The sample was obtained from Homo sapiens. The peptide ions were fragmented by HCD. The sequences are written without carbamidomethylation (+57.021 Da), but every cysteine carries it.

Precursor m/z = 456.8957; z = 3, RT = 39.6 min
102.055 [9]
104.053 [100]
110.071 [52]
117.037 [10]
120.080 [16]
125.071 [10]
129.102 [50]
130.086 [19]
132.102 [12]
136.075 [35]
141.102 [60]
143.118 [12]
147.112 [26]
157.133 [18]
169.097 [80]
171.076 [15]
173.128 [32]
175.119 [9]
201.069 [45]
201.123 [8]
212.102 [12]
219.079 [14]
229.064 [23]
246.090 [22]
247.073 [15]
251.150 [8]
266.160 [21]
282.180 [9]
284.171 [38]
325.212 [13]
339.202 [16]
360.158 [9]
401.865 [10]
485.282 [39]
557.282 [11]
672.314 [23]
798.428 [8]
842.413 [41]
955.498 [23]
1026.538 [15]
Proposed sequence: MNPALGIDCLHK, 99%
Chemical formula: C58H97N17O17S2 | Monoisotopic mass: 1367.6690 Da | Precursor error: -2.7 ppm | Share of listed intensity explained: 49% | Bond coverage: 8 of 11 | Organism: Homo sapiens
Ion assignments:
102.055 [9] = n/a
104.053 [100] = imm. M
110.071 [52] = imm. H
117.037 [10] = n/a
120.080 [16] = n/a
125.071 [10] = n/a
129.102 [50] = y1-H2O
130.086 [19] = y1-NH3
132.102 [12] = n/a
136.075 [35] = n/a
141.102 [60] = n/a
143.118 [12] = n/a
147.112 [26] = y1
157.133 [18] = n/a
169.097 [80] = n/a
171.076 [15] = n/a
173.128 [32] = n/a
175.119 [9] = n/a
201.069 [45] = n/a
201.123 [8] = n/a
212.102 [12] = n/a
219.079 [14] = n/a
229.064 [23] = b2-NH3
246.090 [22] = b2
247.073 [15] = n/a
251.150 [8] = n/a
266.160 [21] = y2-H2O
282.180 [9] = internal PAL
284.171 [38] = y2
325.212 [13] = n/a
339.202 [16] = internal PALG
360.158 [9] = n/a
401.865 [10] = n/a
485.282 [39] = n/a
557.282 [11] = y4
672.314 [23] = y5
798.428 [8] = n/a
842.413 [41] = y7
955.498 [23] = y8
1026.538 [15] = y9